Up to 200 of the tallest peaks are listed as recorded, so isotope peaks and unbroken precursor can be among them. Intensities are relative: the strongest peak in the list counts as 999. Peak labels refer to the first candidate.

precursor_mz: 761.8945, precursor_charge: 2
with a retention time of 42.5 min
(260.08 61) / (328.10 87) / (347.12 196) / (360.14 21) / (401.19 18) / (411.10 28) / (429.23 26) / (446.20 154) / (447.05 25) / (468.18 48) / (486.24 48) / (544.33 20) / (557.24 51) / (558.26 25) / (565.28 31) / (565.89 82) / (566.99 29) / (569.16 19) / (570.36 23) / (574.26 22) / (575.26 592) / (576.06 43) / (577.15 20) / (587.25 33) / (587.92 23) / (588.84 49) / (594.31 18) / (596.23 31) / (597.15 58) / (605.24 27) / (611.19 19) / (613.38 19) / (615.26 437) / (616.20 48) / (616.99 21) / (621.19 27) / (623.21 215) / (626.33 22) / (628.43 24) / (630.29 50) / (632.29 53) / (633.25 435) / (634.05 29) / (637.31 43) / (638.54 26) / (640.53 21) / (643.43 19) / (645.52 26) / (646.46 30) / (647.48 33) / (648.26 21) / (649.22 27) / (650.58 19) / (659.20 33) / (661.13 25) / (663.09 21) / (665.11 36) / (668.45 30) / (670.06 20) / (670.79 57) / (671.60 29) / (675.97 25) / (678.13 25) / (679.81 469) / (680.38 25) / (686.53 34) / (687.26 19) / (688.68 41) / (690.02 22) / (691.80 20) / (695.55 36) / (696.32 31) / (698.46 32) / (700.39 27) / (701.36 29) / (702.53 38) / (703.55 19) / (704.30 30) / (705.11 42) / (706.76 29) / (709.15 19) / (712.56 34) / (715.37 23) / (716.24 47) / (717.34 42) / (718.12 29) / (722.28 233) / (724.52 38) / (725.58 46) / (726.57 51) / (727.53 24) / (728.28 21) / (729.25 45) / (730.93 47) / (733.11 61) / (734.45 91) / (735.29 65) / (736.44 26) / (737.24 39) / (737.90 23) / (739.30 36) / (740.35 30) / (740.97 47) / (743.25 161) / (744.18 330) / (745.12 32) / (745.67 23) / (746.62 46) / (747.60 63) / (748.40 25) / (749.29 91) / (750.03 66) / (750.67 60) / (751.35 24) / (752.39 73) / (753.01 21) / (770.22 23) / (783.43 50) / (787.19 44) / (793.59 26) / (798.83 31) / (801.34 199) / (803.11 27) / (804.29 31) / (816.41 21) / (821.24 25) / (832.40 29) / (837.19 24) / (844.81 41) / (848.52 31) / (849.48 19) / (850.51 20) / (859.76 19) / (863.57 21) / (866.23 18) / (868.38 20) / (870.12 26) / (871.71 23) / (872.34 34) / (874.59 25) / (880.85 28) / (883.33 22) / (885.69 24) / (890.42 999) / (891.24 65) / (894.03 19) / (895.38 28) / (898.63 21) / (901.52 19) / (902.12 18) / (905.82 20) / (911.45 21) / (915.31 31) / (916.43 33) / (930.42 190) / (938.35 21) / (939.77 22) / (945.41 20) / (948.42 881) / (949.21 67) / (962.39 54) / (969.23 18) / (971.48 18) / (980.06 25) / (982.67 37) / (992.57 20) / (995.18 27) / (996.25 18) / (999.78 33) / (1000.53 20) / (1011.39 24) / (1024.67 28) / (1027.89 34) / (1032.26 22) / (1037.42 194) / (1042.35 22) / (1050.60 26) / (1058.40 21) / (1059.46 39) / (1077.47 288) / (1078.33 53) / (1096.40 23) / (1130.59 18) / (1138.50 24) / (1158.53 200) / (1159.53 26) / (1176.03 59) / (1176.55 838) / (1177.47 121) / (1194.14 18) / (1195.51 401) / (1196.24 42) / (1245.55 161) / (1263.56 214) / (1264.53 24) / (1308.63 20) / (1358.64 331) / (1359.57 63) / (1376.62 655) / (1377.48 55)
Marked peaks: 260.08 y2 | 328.10 b3 | 347.12 y3 | 446.20 y4 | 447.05 y4 13C | 468.18 b5-H2O | 486.24 b5 | 557.24 y5-H2O | 575.26 y5 | 576.06 y5 13C | 605.24 a6 | 615.26 b6-H2O | 616.20 b6-H2O 13C | 633.25 b6 | 634.05 b6 13C | 704.30 y6-H2O | 722.28 y6 | 801.34 b8 | 890.42 y8 | 891.24 y8 13C | 930.42 b9-H2O | 948.42 b9 | 1037.42 y9 | 1059.46 b10-H2O | 1077.47 b10 | 1078.33 b10 13C | 1138.50 y10 | 1158.53 b11-H2O | 1159.53 b11-H2O 13C | 1176.55 b11 | 1195.51 y11 | 1245.55 b12-H2O | 1263.56 b12 | 1264.53 b12 13C | 1358.64 b13-H2O | 1359.57 b13-H2O 13C | 1376.62 b13 | 1377.48 b13 13C
Call: TILGTM[+15.9949]PAFEVSLQ (firm, 99%)
Calculated monoisotopic mass: 1521.7749 Da | Explained intensity: 58% | Bond coverage: 10 of 13 | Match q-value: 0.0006 | Source protein: Apolipoprotein B-100 (APOB, P04114) | Protein's organism: Homo sapiens | Measured neutral mass: 1521.774 Da | Order not fixed by the main ion series: T1-L3, P7-A8

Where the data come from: Species: Homo sapiens. Conditions of this sample: material: blood serum; extract: polymeric IgA1 fraction. Digested with trypsin. Acquired on LTQ Orbitrap Velos. Fragment masses are of low resolution, good to about 0.5 m/z.